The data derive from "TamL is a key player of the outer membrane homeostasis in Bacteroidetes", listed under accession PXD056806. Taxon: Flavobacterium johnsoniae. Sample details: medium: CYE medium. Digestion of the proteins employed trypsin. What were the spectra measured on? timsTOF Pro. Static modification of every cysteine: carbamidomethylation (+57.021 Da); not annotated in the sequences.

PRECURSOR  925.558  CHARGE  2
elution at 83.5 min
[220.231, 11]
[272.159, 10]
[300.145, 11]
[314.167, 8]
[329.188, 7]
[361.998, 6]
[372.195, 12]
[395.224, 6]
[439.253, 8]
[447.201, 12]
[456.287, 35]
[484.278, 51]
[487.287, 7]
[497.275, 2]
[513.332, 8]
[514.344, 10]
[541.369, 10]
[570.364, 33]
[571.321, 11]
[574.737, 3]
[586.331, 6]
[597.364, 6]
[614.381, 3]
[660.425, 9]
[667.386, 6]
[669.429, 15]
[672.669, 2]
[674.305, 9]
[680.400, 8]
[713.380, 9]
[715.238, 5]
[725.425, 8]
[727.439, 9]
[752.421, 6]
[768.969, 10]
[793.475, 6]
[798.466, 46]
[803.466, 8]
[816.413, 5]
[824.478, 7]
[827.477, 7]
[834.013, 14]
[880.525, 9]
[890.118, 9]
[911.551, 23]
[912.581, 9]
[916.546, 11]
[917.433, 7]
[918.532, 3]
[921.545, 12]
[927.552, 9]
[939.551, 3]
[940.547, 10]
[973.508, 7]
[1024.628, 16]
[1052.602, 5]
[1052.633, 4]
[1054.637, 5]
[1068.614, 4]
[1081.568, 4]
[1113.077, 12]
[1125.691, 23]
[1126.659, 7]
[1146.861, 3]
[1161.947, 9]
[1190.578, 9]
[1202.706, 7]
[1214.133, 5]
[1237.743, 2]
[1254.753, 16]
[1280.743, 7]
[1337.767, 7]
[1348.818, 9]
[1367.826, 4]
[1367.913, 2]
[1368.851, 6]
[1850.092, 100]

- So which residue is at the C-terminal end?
  K = lysine.

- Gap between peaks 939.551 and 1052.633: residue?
  They sit 113.082 apart, and that matches leucine or isoleucine (L/I) (residue mass 113.084).

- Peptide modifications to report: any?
  No modification to report.

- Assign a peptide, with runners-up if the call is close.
  IAEGILQTLIEVGPGIVK
How sure: very high

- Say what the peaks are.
  513.33 y5, 570.36 y6, 669.43 y7, 798.47 y8, 911.55 y9, 456.29 y9^2, 1024.63 y10, 1125.69 y11, 768.97 y15^2, 314.17 b3, 484.28 b5, 597.36 b6, 725.43 b7, 939.55 b9, 1052.63 b10, 1280.74 b12, 1337.77 b13, 1348.82 y13-H2O, 824.48 y16-H2O^2, 921.55 b9-H2O, 916.55 precursor-H2O^2, 1850.09 precursor

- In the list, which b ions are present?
  b3, b5, b6, b7, b9, b10, b12 and b13.

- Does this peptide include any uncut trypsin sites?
  No missed sites.

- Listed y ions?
  y5, y6, y7, y8, y9, y10, y11 and y15.

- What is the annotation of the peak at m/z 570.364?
  Ion y6 is the peak at m/z 570.364: the last 6 residues (GPGIVK), charge 1+.